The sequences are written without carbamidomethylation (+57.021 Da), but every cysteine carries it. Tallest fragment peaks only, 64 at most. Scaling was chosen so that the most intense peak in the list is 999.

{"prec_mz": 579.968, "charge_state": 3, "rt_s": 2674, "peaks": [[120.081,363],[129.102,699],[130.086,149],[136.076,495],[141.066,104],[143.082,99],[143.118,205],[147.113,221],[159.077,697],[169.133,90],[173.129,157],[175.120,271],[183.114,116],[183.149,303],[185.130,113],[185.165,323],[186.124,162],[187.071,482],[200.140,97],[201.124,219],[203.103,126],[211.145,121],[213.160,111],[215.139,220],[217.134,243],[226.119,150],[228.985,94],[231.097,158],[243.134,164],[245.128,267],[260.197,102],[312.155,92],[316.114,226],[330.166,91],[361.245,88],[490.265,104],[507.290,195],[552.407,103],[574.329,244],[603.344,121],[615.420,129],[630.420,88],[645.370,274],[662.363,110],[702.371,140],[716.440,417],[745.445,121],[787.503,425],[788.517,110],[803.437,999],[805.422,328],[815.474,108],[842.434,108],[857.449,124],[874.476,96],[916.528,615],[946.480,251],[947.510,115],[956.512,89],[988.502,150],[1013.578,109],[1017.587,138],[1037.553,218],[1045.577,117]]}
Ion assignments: 147.113: y1 | 260.197: y2 | 361.245: y3 | 630.420: y6 | 745.445: y7 | 1037.553: y9 | 662.363: y12++ | 187.071: b2 | 316.114: b3 | 129.102: y1-H2O | 130.086: y1-NH3 | 159.077: a2 | 312.155: int. EVT-H2O | 330.166: int. EVT | 136.076: imm(Y)
Best hit: DAEVTGKYEN(deam)GVLTLK (very strong, 99%)
PTMs: deamidation on N10; Formula: C76H124N18O28; Calculated mass: 1736.8832 Da; Explained intensity: 28%; Cleavages seen: 9 of 15; Neutral mass: 1736.882 Da

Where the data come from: Sample conditions: organism: Metallosphaera javensis; material: whole cells; treatment: none (host monoculture). The digest was prepared with trypsin. Precursors were fragmented using HCD; instrument: Orbitrap Exploris 480.